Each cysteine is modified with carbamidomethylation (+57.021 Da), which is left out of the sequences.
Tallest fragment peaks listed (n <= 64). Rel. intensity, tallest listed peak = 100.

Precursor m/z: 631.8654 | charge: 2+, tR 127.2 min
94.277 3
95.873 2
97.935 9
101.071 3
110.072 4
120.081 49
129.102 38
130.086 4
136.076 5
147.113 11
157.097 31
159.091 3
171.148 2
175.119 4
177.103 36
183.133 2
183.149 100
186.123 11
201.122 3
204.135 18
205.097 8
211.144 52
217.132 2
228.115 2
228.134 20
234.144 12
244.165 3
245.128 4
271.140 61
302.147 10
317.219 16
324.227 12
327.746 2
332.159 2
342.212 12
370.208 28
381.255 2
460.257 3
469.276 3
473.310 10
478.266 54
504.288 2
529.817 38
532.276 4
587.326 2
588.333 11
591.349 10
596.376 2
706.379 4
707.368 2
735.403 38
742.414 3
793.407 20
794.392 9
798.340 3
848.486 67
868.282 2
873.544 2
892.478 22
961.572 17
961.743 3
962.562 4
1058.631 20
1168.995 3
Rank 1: GFPILFDGVLGK - 0.90
Formula: C62H95N13O15 | Theoretical neutral mass: 1261.7071 Da | Precursor error: +7.3 ppm | Cleavages seen: 9 of 11 | From protein: RNA helicase (NEMVEDRAFT_v1g191975, A7SP82) | Residues: 344-355 | Measured neutral mass: 1261.716 Da | Order not fixed by the main ion series: G1-F2, G8-V9
Assignments: 848.486 is y8 | 120.081 is imm(F) | 529.817 is y10++ | 129.102 is y1-H2O | 735.403 is y7 | 177.103 is a2 | 1058.631 is y10 | 204.135 is y2 | 961.572 is y9 | 317.219 is y3 | 324.227 is int(PIL) | 588.333 is y6 | 147.113 is y1 | 186.123 is y2-H2O | 302.147 is b3 | 473.310 is y5 | 205.097 is b2 | 130.086 is y1-NH3

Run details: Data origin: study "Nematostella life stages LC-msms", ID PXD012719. Organism(s): Nematostella vectensis. Proteins were cut into peptides with trypsin. Measured on Q Exactive (HCD).